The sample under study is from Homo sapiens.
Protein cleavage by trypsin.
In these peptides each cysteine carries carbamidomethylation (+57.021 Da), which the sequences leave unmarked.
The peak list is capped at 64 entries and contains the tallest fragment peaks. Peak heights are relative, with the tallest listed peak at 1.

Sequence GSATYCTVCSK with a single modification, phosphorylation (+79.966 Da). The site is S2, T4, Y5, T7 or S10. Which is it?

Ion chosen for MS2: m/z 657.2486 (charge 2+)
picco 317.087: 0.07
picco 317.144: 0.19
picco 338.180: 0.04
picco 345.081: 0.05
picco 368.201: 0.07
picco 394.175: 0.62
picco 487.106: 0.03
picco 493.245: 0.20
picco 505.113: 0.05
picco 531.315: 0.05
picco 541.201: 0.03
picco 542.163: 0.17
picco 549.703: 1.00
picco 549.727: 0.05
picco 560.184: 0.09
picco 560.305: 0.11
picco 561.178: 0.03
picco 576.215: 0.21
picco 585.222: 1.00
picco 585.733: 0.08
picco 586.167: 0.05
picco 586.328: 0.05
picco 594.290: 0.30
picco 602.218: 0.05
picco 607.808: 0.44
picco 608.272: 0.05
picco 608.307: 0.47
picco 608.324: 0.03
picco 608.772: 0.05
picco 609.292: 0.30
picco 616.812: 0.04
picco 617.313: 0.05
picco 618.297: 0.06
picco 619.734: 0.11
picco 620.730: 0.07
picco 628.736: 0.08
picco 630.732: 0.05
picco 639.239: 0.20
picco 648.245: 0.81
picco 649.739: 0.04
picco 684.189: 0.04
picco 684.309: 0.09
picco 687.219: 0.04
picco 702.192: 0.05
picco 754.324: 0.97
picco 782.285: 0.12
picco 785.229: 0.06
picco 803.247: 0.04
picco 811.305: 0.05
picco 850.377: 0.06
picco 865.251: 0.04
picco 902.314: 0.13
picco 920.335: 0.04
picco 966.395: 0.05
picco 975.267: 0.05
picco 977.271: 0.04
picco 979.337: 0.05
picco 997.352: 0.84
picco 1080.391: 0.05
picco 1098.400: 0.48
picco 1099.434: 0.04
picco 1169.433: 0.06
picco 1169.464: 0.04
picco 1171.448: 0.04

It sits on Y5: GSATY[+79.9663]CTVCSK. Putting the modification on Y5 matches b4 at 317.144 and y7 at 997.352; putting it on T4 does not. When tested against b5 at 560.184, y5 at 594.290 and y6 at 754.324, the placement at Y5 holds and the placement at T7 does not. There is a fit between y8(2+) at 549.703, y9(2+) at 585.222 and y7 at 997.352 and Y5, and none between y8(2+) at 549.703, y9(2+) at 585.222 and y7 at 997.352 and S2.

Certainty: 0.99
Peak identities: 549.703: y8(2+); 585.222: y9(2+); 754.324: y6; 997.352: y7; 648.245: precursor-H2O(2+); 394.175: y3; 1098.400: y8; 594.290: y5; 576.215: y9-H2O(2+); 493.245: y4; 317.144: b4; 542.163: b5-H2O; 902.314: b8-H2O; 619.734: y10-H2O(2+); 560.184: b5; 628.736: y10(2+); 1169.433: y9; 505.113: int TY[+79.9663]C; 702.192: b6-H2O; 1080.391: y8-H2O; 979.337: y7-H2O; 803.247: b7-H2O; 920.335: b8; 487.106: int TY[+79.9663]C-H2O